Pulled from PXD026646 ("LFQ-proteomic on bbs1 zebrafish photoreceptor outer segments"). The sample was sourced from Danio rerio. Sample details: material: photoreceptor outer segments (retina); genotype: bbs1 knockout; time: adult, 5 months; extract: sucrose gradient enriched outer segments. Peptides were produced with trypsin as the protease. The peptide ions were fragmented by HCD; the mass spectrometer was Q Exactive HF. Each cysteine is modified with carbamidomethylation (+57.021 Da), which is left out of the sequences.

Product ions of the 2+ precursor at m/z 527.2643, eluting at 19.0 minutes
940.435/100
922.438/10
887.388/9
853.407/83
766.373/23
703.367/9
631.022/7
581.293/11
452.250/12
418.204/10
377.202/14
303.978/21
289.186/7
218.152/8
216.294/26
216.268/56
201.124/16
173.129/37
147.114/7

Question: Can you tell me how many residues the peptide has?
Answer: Its length is 10 residues.

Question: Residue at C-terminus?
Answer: That is lysine (K).

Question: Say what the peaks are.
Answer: {"940.435": "y9", "853.407": "y8", "173.129": "a2", "766.373": "y7", "201.124": "b2", "452.250": "y4", "581.293": "y5", "418.204": "y8-H2O++", "922.438": "y9-H2O", "218.152": "y2", "147.114": "y1", "289.186": "y3"}

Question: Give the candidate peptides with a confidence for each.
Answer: ISSGQEYAAK
Posterior probability: 99%

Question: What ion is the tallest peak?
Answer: Peak at m/z 940.435, assigned y9: the last 9 residues (SSGQEYAAK), charge 1+.